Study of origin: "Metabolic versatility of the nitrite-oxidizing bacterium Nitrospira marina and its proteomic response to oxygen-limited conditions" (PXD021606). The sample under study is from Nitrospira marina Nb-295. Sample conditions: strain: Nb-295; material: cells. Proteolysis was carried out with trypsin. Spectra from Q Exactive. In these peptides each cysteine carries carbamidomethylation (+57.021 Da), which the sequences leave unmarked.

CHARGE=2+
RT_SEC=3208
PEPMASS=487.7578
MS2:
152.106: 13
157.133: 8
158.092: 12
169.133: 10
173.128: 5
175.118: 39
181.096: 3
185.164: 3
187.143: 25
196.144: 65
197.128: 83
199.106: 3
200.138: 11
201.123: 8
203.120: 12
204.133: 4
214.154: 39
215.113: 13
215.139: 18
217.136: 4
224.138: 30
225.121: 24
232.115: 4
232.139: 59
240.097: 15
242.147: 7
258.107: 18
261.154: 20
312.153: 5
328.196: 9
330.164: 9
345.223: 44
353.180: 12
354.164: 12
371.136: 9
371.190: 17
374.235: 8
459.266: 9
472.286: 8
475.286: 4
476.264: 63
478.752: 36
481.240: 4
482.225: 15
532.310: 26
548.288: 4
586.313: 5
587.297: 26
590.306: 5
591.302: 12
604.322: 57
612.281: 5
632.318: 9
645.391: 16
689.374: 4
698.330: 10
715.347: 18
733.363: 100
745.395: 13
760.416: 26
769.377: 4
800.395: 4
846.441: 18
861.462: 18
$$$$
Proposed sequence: QLEQMLGR, high
Mods: none; Formula: C40H71N13O13S; Theoretical neutral mass: 973.5015 Da; Mass error: -0.5 ppm; Cleavages seen: 7 of 7; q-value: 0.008
Assignments:
158.092: y1-NH3+
175.118: y1+
214.154: a2+
215.113: y2-NH3+
224.138: b2-H2O+
225.121: b2-NH3+
232.139: y2+
240.097: int EQ-H2O
242.147: b2+
258.107: int EQ
328.196: y3-NH3+
345.223: y3+
353.180: b3-H2O+
354.164: b3-NH3+
371.190: b3+
476.264: y4+
478.752: precursor-H2O++
481.240: b4-H2O+
482.225: b4-NH3+
587.297: y5-NH3+
604.322: y5+
612.281: b5-H2O+
715.347: y6-H2O+
733.363: y6+
800.395: b7+
846.441: y7+